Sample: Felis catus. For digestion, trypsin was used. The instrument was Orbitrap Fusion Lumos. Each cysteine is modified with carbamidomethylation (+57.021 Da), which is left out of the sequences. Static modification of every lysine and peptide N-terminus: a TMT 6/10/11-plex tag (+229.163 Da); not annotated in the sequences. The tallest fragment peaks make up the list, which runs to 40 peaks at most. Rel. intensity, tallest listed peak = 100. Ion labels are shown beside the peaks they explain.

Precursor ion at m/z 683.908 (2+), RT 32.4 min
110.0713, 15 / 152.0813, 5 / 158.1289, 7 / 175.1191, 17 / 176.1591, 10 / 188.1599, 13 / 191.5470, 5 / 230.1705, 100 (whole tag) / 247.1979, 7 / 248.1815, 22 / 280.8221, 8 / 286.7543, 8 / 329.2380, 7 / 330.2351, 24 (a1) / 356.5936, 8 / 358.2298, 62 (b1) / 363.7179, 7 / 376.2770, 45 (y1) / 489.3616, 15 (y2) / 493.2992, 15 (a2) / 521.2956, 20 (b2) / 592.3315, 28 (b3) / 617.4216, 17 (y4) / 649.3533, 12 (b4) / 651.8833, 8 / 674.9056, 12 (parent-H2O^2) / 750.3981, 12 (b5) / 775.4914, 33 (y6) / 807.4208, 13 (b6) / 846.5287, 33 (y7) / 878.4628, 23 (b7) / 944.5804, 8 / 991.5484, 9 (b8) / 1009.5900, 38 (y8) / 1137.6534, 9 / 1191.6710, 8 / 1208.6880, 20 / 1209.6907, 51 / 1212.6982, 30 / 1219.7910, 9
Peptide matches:
1) QYAGTGALK (99%)
Modifications: only the fixed ones | Calculated monoisotopic mass: 1365.8022 Da | Matched intensity: 64% | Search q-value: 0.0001 | Species: Felis catus | Observed mass: 1365.801 Da | Residues whose order the peaks leave open: none